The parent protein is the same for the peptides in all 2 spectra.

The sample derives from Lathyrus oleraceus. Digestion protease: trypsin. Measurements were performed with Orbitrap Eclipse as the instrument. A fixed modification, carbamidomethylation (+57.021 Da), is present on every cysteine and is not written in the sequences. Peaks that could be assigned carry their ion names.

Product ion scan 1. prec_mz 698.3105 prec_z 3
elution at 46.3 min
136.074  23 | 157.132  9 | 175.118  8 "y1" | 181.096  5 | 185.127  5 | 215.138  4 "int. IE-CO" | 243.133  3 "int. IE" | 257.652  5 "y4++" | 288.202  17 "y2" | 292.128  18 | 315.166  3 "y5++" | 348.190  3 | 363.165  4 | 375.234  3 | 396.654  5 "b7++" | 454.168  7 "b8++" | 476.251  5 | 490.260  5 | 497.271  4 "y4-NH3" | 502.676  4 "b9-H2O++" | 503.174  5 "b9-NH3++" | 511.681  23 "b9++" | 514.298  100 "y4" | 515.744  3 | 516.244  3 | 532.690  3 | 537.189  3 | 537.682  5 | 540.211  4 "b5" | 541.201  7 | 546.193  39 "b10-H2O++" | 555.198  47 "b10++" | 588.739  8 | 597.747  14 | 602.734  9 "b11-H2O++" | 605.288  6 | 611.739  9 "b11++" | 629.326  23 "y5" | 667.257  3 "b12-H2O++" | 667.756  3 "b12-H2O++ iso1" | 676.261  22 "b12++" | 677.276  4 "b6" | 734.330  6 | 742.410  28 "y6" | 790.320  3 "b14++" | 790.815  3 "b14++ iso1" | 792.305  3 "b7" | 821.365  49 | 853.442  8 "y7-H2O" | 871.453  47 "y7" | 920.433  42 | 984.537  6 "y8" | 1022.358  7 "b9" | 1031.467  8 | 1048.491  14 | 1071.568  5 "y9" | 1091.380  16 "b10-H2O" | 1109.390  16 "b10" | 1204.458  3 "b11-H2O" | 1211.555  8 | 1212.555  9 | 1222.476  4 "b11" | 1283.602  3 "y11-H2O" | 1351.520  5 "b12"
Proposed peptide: SSNHNHDDDSIEIDPELR (confidence 99%)
Probably co-isolated: LAYQVSEDDVTR, 2+, precursor 698.34. Ions: b2 at 185.13; b3 at 348.19; y3 at 375.23; b4 at 476.25; y4 at 490.26; y5 at 605.29; y6 at 734.33; y7 at 821.37; y8 at 920.43; y9 at 1048.49; y10 at 1211.56

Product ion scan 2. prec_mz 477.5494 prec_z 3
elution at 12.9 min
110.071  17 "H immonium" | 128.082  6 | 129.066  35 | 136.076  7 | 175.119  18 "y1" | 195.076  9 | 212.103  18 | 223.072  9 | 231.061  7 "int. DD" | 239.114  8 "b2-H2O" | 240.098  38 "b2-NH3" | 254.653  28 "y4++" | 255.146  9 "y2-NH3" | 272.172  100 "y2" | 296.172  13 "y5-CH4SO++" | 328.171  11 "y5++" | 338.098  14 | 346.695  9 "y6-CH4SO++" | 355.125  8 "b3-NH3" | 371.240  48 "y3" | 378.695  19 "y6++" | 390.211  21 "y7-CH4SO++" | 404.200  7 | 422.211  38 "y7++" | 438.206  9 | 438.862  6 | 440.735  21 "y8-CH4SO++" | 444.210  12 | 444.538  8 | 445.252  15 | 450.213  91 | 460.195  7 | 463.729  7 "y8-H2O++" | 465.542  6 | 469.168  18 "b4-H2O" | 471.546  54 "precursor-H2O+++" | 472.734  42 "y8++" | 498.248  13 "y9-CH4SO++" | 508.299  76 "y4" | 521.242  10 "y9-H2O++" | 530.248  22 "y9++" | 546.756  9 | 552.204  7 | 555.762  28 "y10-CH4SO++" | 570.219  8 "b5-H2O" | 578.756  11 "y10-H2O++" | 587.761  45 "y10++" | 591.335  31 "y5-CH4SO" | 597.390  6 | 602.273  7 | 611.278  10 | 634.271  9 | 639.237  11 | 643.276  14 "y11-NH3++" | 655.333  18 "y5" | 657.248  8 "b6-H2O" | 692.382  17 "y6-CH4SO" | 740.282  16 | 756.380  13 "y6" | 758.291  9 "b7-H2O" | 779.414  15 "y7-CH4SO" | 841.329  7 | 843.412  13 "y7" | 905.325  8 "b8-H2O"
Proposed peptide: QQDDTSTM(ox)HVPR (confidence 99%)

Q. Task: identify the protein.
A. Uncharacterized protein (KIW84_076220, A0A9D4VXI3, Pisum sativum).

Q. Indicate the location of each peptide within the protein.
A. QQDDTSTMHVPR (34-45), SSNHNHDDDSIEIDPELR (48-65).

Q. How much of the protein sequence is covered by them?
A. covered=30; length=135 residues; coverage=22%